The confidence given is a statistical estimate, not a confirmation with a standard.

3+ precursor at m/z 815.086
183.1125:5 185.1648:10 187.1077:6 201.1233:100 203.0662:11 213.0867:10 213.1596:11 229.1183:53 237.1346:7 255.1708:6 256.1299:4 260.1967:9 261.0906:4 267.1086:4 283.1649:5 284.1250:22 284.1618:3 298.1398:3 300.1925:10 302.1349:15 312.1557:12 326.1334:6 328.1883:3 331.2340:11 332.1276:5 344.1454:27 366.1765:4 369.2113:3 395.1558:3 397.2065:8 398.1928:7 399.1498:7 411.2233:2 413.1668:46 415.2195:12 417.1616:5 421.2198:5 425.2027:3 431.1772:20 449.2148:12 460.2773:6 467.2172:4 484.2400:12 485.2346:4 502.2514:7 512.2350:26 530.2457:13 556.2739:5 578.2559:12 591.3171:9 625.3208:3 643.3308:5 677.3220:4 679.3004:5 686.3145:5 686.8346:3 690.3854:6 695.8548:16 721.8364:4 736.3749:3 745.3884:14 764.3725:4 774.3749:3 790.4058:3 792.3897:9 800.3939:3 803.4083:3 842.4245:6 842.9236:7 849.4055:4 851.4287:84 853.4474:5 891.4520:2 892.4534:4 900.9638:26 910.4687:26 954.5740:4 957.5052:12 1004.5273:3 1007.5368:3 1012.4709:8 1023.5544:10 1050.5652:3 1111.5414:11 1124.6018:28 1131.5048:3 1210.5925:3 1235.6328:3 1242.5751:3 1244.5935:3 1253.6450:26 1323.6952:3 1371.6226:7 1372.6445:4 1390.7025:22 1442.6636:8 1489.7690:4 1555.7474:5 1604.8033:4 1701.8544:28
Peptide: DLDSVIVPDVHETLGYVMEAIK [high, 99%]
Formula: C109H175N25O36S
Monoisotopic mass: 2442.2352 Da
Matched intensity: 80%
Bond coverage: 19 of 21
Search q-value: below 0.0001
From protein: Uroporphyrinogen decarboxylase (hemE, A0ABY0UWD2)
Observed mass: 2442.236 Da
Peak assignments: y2 260.1967, y3 331.2340, y4 460.2773, y5 591.3171, y6 690.3854, y7 853.4474, y8 910.4687, y9 1023.5544, y10 1124.6018, y11 1253.6450, y12 1390.7025, y12²⁺ 695.8548, y13 1489.7690, y13²⁺ 745.3884, y14 1604.8033, y15 1701.8544, y15²⁺ 851.4287, y16²⁺ 900.9638, y17²⁺ 957.5052, y19²⁺ 1050.5652, b2 229.1183, b3 344.1454, b4 431.1772, b5 530.2457, b6 643.3308, y8-H2O 892.4534, y11-H2O 1235.6328, y15-H2O²⁺ 842.4245, y15-NH3²⁺ 842.9236, b3-H2O 326.1334, b4-H2O 413.1668, b5-H2O 512.2350, b6-H2O 625.3208, a2 201.1233, a5 502.2514, internal VI-CO 185.1648, internal SV 187.1077, internal DS 203.0662, internal PD 213.0867, internal VI 213.1596, internal VH 237.1346, internal ME 261.0906, internal HE 267.1086, internal DSV-H2O 284.1250, internal SVI 300.1925, internal DSV 302.1349, internal VPD 312.1557, internal MEA 332.1276, internal VHE 366.1765, internal VPDV 411.2233, internal LDSV 415.2195, internal PDVH 449.2148, internal PDVHE 578.2559, internal PDVHET 679.3004

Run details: Organism: Maribacter sp. MAR_2009_72. Sample conditions: strain: MAR_2009_72 (DSM 29384); material: cells; medium: HaHa_100V with 0.3 g/L casamino acids; treatment: galactose; dose: 2 g/L; time: harvest at OD600 0.25. Digestion: trypsin. Instrument = Q Exactive HF; fragmentation = HCD.